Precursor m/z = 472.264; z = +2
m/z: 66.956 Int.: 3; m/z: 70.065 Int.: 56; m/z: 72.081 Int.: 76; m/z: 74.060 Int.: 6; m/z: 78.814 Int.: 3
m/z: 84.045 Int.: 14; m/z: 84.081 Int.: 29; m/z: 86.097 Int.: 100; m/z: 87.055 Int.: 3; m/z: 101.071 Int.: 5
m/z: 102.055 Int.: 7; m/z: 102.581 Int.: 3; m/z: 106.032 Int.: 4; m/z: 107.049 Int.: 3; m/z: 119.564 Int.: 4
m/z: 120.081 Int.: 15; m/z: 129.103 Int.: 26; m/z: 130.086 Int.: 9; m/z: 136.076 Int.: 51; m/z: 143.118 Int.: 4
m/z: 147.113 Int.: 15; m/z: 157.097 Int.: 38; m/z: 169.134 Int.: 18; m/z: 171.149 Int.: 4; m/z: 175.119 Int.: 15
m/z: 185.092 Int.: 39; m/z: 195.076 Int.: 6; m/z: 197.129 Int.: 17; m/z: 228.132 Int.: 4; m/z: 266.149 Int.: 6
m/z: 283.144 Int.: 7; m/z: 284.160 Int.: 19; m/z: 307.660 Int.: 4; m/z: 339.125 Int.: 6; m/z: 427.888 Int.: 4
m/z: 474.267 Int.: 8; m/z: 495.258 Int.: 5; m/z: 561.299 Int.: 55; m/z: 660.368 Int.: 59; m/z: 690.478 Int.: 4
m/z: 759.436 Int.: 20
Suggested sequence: SPVVSGLER
ID confidence: weak, 50%
Competing matches: SPVVSGIER [weak, 50%]
These differ only by I and L, which have the same mass.
Neutral mass: 942.513 Da
Labelled peaks, taking the likeliest candidate: 70.065 -> immonium P, 72.081 -> immonium V, 84.045 -> immonium E-H2O, 86.097 -> immonium L/I, 102.055 -> immonium E, 157.097 -> a(2), 169.134 -> int PV-CO, 175.119 -> y(1), 185.092 -> b(2), 197.129 -> int PV, 266.149 -> b(3)-H2O, 284.160 -> b(3), 474.267 -> y(4), 561.299 -> y(5), 660.368 -> y(6), 759.436 -> y(7)

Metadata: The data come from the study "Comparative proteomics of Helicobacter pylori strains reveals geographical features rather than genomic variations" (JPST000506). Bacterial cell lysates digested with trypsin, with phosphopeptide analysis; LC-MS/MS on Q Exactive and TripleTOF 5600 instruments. Experimental condition: organism: Helicobacter pylori. The sample was digested using trypsin.